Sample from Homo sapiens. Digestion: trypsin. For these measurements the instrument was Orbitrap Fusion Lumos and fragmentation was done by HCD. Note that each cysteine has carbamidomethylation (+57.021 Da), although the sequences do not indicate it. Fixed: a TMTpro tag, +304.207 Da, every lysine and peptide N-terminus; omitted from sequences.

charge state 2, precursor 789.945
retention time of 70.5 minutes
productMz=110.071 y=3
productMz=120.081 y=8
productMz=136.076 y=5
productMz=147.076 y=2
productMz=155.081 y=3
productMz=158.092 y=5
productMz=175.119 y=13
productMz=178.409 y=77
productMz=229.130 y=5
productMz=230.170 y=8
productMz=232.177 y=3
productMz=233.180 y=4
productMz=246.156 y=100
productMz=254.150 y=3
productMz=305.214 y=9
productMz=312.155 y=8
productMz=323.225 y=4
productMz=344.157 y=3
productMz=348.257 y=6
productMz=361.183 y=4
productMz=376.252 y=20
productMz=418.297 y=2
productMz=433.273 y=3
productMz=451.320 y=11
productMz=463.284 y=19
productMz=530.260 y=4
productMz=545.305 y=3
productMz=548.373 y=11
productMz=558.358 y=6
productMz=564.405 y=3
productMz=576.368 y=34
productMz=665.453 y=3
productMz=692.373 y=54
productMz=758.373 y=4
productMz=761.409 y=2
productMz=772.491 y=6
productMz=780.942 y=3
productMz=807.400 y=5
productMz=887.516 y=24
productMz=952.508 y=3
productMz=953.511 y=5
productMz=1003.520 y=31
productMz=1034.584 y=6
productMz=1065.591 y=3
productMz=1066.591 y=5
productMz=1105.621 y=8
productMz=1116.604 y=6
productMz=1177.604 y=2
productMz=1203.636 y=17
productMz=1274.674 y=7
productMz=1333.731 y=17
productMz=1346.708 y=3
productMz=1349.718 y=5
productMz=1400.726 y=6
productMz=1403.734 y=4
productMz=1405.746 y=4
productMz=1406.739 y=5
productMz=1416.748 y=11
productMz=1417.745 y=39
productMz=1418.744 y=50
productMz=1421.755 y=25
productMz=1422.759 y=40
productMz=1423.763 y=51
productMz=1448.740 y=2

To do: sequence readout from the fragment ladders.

The uncharged mass of the precursor at m/z 789.945 (2+) is 1577.875 Da.

Take water plus a proton (19.018) as the start and read the y series from the C-terminus:
y1 175.119: +156.101 = R
y2 246.156: +71.037 = A
y3 361.183: +115.027 = D
y5 545.305: +184.122 = a gap that may be A + L/I (this step gives no order)
y6 692.373: +147.068 = F
y7 807.400: +115.027 = D
y9 1003.520: +196.120 = a gap that may be P + V (this step gives no order)
y10 1116.604: +113.084 = L/I
y11 1203.636: +87.032 = S
MH+ minus the last y ion: 375.25 = A with the terminal +304.21

Reading the b ions from the N-terminus, with a proton (1.007) as the start:
b1 376.252: +375.245 = A with the terminal +304.21
b2 463.284: +87.032 = S
b3 576.368: +113.084 = L/I
b5 772.491: +196.123 = a gap that may be P + V (this step gives no order)
b6 887.516: +115.025 = D
b7 1034.584: +147.068 = F
b8 1105.621: +71.037 = A
b10 1333.731: +228.110 = a gap that may be D + L/I, or E + V, or M + P (this step gives no order)
Mass difference, last b ion to MH+ minus H2O: 227.14 = a gap that may be A + R, or L/I + N, or Q + V (this step gives no order)

From b 1105.621, y 361.183 and the neutral mass: 113.09 = L/I

Partial sequence: ASL<gap 196.123>DFALDAR. I and L are not distinguished.

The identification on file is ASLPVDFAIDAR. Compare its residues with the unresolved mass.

PV weighs 196.121, for the gap of 196.123.
Whole peptide: calculated 1577.874 Da, measured 1577.875.

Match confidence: 0.99
Peaks accounted for:
120.081: Imm-F
158.092: y1-NH3
175.119: y1
229.130: y2-NH3
246.156: y2
305.214: tag ion
312.155: internal PVD
344.157: y3-NH3
348.257: a1
361.183: y3
376.252: b1
463.284: b2
530.260: internal PVDFA
545.305: y5
548.373: a3
558.358: b3-H2O
576.368: b3
692.373: y6
772.491: b5
780.942: prec-H2O²⁺
807.400: y7
887.516: b6
1003.520: y9
1034.584: b7
1105.621: b8
1116.604: y10
1203.636: y11
1333.731: b10